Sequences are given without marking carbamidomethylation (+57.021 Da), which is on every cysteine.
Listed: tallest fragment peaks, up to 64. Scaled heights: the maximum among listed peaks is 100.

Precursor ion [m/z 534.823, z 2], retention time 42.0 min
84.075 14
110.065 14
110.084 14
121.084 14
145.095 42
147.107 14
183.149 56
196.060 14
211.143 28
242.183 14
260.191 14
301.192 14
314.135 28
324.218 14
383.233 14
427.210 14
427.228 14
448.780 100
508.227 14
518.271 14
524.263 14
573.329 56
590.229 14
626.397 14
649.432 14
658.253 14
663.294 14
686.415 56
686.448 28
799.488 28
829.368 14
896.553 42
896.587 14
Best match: TAPLIPSEIK (confidence 0.90)
Chemical formula: C49H85N11O15
Theoretical neutral mass: 1067.6227 Da
Matched intensity: 38%
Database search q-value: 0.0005
From protein: DNA-directed RNA polymerase subunit alpha (rpoA, P56001)
Precursor neutral mass: 1067.631 Da
Residues the ladder does not order: T1-A2, P3-L4, P6-K10
Ion assignments:
573.329 y5
686.415 y6
896.553 y8
448.780 y8 2+
383.233 b4
314.135 int. PSE

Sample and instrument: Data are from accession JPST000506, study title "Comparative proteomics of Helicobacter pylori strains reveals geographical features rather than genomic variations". Experimental condition: organism: Helicobacter pylori. Digestion: trypsin.